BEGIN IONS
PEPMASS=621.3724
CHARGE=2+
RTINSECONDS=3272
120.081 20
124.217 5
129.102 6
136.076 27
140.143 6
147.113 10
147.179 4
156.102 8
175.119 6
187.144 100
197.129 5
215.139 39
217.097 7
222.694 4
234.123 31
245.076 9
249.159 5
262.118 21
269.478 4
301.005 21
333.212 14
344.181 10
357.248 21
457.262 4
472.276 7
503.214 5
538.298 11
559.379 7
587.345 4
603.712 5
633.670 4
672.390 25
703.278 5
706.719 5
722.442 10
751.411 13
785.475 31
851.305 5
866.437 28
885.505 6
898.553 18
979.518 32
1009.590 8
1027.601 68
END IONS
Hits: {"TIELLK(lac)DPIK": "90%"}
Mass error: +1.9 ppm | Share of listed intensity explained: 51% | Backbone bonds with an ion: 7 of 9 | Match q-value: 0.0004 | Stretches of unproven order: T1-I2, P8-I9
Marked peaks: y1 147.113 | y3 357.248 | y4 472.276 | y5 672.390 | y6 785.475 | y7 898.553 | y8 1027.601 | b2 215.139 | b3 344.181 | b4 457.262 | y1-H2O 129.102 | y8-H2O 1009.590 | b2-H2O 197.129 | a2 187.144

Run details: The sample derives from Frankliniella sp. BIOUG14947-G11. Sample conditions: material: whole insect; extract: anti-lactyllysine immunoaffinity enrichment. Digestion: trypsin. Recorded with HCD fragmentation (instrument: Q Exactive HF).